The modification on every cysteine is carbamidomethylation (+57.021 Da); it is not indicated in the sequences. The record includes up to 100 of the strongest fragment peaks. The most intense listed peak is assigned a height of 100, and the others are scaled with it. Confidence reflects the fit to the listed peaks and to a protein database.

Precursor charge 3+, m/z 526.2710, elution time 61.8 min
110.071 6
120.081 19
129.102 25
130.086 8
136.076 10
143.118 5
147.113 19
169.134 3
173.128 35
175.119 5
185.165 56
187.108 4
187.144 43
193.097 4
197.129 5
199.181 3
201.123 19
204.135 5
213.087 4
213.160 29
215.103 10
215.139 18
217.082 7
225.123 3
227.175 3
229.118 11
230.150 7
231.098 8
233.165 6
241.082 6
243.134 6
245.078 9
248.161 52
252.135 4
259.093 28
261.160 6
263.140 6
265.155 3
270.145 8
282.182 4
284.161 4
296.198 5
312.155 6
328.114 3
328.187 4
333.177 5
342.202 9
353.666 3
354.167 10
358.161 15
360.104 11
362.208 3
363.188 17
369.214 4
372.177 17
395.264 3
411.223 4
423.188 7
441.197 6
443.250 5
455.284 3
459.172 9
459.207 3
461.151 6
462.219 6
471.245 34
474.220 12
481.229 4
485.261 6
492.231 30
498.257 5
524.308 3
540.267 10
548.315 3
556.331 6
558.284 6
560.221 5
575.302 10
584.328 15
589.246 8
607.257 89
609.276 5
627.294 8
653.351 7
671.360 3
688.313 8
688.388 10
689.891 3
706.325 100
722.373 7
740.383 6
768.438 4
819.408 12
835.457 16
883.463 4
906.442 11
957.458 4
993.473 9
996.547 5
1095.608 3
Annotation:
m/z 706.33: y6
m/z 607.26: y5
m/z 185.17: a2
m/z 248.16: y2
m/z 173.13: int. LS-CO
m/z 471.25: b4
m/z 492.23: y4
m/z 213.16: b2
m/z 259.09: int. Q(+0.98)E
m/z 129.10: y1-H2O
m/z 201.12: int. LS
m/z 147.11: y1
m/z 215.14: int. EL-CO
m/z 363.19: y3
m/z 372.18: int. Q(+0.98)EL
m/z 358.16: int. VQ(+0.98)E
m/z 584.33: b5
m/z 819.41: y7
m/z 474.22: y4-H2O
m/z 360.10: int. DED
m/z 229.12: int. VQ(+0.98)
m/z 906.44: y8
m/z 215.10: int. VD
m/z 354.17: int. Q(+0.98)EL-H2O
m/z 459.17: int. VDED
m/z 245.08: int. DE
m/z 993.47: y9
m/z 342.20: b3
m/z 231.10: int. Q(+0.98)E-CO
m/z 688.31: y6-H2O
m/z 130.09: y1-NH3
m/z 589.25: y5-H2O
m/z 230.15: y2-H2O
m/z 217.08: int. DT
m/z 653.35: b6-H2O
m/z 740.38: b7-H2O
m/z 556.33: a5
m/z 241.08: int. Q(+0.98)E-H2O
m/z 461.15: int. DEDT
m/z 243.13: int. EL
m/z 443.25: a4
m/z 187.11: int. VD-CO
m/z 328.19: int. IVD
m/z 671.36: b6
m/z 459.21: int. Q(+0.98)ELS
m/z 225.12: int. EL-H2O
m/z 353.67: y6^2+
Top candidate: LVQ(+0.98)ELSSIVDEDTK 0.99
Mods: deamidation on Q3 | Chemical formula: C67H113N15O28 | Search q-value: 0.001 | Precursor neutral mass: 1575.791 Da | Order not shown by the fragments: L1-V2

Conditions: Proteins were cut into peptides with trypsin. Instrument: Orbitrap Exploris 480 (fragmentation by HCD).